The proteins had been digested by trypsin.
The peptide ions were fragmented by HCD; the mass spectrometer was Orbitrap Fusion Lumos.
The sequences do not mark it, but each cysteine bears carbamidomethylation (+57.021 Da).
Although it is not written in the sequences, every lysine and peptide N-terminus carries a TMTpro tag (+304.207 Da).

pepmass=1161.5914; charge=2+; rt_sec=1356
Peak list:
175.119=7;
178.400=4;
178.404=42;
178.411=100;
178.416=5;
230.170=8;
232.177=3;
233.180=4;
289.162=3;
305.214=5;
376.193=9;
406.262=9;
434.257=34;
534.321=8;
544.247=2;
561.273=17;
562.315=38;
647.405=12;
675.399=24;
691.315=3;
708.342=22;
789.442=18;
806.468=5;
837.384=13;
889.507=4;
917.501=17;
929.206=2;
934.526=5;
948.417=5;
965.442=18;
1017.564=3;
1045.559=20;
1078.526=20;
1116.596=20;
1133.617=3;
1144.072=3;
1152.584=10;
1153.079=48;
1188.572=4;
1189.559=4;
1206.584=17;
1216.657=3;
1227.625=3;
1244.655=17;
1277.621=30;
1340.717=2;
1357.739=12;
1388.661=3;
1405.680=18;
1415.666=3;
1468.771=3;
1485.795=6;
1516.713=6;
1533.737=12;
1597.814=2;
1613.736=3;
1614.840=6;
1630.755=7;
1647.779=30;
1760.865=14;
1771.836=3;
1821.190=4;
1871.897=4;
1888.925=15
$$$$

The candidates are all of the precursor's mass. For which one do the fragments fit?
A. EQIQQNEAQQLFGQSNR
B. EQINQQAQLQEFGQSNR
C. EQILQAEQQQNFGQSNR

B

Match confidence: 99%
Matched peaks:
- 1153.08: parent-17(2+)
- 562.32: b2
- 434.26: b1
- 1647.78: y14
- 1277.62: y11
- 675.40: b3
- 708.34: y6
- 1045.56: b6
- 1078.53: y9
- 1116.60: b7
- 965.44: y8
- 789.44: b4
- 1405.68: y12
- 1244.66: b8
- 1206.58: y10
- 917.50: b5
- 561.27: y5
- 1888.93: y16
- 1760.87: y15
- 837.38: y7
- 1533.74: y13
- 1357.74: b9
- 647.41: a3
- 1152.58: parent-18(2+)
- 376.19: y3
- 406.26: a1
- 534.32: a2
- 175.12: y1
- 1630.76: y14-17
- 1614.84: b11
- 1516.71: y13-17
- 1485.80: b10
- 948.42: y8-17
- 305.21: intact tag
- 1871.90: y16-17
- 889.51: a5
- 1188.57: y10-18
- 1189.56: y10-17
- 1227.63: b8-17
- 1388.66: y12-17
- 1017.56: a6
- 1216.66: a8
- 289.16: y2
- 691.32: y6-17
- 1468.77: b10-17
- 1597.81: b11-17
- 544.25: y5-17
- 1340.72: b9-17